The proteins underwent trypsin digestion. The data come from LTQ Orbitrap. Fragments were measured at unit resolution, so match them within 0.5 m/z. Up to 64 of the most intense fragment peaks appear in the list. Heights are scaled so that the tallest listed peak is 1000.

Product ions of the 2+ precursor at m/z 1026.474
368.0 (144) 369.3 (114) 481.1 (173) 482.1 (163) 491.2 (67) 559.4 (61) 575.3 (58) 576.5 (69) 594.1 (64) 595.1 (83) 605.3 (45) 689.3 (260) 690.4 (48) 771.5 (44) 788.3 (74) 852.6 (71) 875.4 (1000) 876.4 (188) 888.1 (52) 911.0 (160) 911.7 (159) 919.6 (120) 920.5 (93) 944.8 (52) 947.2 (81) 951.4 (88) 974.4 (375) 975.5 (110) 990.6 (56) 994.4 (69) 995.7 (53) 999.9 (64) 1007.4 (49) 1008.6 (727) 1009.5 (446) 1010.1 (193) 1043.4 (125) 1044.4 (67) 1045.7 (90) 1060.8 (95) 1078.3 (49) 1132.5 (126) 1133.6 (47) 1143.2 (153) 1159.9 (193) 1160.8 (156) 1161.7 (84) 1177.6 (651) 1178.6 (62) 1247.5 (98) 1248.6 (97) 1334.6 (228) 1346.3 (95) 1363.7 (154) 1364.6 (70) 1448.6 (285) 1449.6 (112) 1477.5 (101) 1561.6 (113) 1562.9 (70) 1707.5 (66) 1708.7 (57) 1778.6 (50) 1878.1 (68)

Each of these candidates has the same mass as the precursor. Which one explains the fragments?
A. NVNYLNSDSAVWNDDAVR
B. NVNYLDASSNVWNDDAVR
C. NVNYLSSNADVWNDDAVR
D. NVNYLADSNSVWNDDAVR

The answer is A.

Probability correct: 99%
Matched peaks:
| m/z | ion |
|---|---|
| 575.3 | y5 |
| 689.3 | y6 |
| 875.4 | y7 |
| 974.4 | y8 |
| 1132.5 | y10 |
| 1247.5 | y11 |
| 1334.6 | y12 |
| 1448.6 | y13 |
| 1561.6 | y14 |
| 491.2 | b4 |
| 1007.4 | b9 |
| 1078.3 | b10 |
| 1177.6 | b11 |
| 1363.7 | b12 |
| 1477.5 | b13 |
| 1778.6 | b16 |
| 911.0 | y16-H2O 2+ |
| 788.3 | b7-NH3 |
| 876.4 | y7 M+1 |
| 975.5 | y8 M+1 |
| 1133.6 | y10 M+1 |
| 1178.6 | b11 M+1 |
| 1248.6 | y11 M+1 |
| 1364.6 | b12 M+1 |
| 1449.6 | y13 M+1 |